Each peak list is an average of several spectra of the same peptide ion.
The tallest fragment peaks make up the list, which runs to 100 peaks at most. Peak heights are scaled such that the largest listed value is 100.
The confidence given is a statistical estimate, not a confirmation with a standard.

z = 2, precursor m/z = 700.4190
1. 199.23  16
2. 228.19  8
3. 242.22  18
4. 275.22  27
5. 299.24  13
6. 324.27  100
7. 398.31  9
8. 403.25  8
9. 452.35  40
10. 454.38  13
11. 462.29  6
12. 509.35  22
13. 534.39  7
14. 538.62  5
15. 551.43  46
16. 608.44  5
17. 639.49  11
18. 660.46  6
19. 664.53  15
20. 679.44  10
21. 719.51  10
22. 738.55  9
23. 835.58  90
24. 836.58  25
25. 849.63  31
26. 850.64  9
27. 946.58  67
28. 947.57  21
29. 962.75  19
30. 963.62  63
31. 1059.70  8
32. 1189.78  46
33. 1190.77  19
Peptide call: LPLLQVGQIYQK - 0.99
Theoretical neutral mass: 1398.8235 Da
Bond coverage: 9 of 11
Order not fixed by the main ion series: L1-P2, Q11-K12
Fragment assignments: y2 = 275.22 | b3 = 324.27 | y4-NH3 = 534.39 | y4 = 551.43 | b6 = 664.53 | y5 = 679.44 | y6-NH3 = 719.51 | y7 = 835.58 | y7+i = 836.58 | b8 = 849.63 | b8+i = 850.64 | y8-NH3 = 946.58 | y8-NH3+i = 947.57 | b9 = 962.75 | y8 = 963.62 | y9-NH3 = 1059.70 | y10 = 1189.78 | y10+i = 1190.77

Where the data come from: The sample originates from Zea mays. Fragmentation method: HCD. Fragments were measured at unit resolution, so match them within 0.5 m/z.